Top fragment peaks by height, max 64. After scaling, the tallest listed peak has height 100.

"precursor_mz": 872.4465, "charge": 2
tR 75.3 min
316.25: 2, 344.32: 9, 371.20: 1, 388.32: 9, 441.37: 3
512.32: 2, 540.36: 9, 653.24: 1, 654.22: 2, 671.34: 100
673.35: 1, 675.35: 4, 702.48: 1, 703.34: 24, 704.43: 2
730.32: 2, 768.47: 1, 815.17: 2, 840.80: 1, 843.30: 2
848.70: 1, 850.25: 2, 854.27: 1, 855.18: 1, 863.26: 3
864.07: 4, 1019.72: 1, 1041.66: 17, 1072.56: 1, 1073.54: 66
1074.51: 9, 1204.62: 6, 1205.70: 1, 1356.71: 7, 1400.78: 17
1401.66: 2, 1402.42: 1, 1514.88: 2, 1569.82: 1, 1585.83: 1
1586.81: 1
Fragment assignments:
- 388.32: y3 +NVR
- 671.34: y6 +PAD
- 1041.66: y10
- 1204.62: y11 +Y
- 1400.78: y13 +PV
- 344.32: b1 +(tmt)-N
- 441.37: b2 +P
- 540.36: b3 +V
- 703.34: b4 +Y
- 1073.54: b8
- 1356.71: b11 +PAD
- 1569.82: b13 +NV
- 654.22: y6-NH3
- 675.35: a4
- 704.43: b4 iso1
- 1074.51: b8 iso1
- 1205.70: y11 iso1
- 1401.66: y13 iso1
Potential peptides:
1. (tmt)-NPVYPTGDPADNVR (0.99)
Chemical formula: C73[13C]4H119N20[15N]O25; Precursor error: -0.3 ppm; Explained intensity: 89%; Backbone bonds with an ion: 7 of 13; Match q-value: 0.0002; Source protein: Viral a-type inclusion protein (PAPYR_11921, A0ABQ8U2U8); Residues: 418-431; Stretches of unproven order: P5-D8, P9-D11, N12-V13

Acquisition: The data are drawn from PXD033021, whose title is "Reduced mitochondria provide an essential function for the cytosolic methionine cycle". The sample comes from Paratrimastix pyriformis. Recorded for this sample: material: cells; tmt channels: differential centrifugation subcellular fractions (LOPIT). The peptides result from digestion with trypsin. Mass spectrometer Orbitrap Fusion, fragmentation CID. Fragment masses are of low resolution, good to about 0.5 m/z.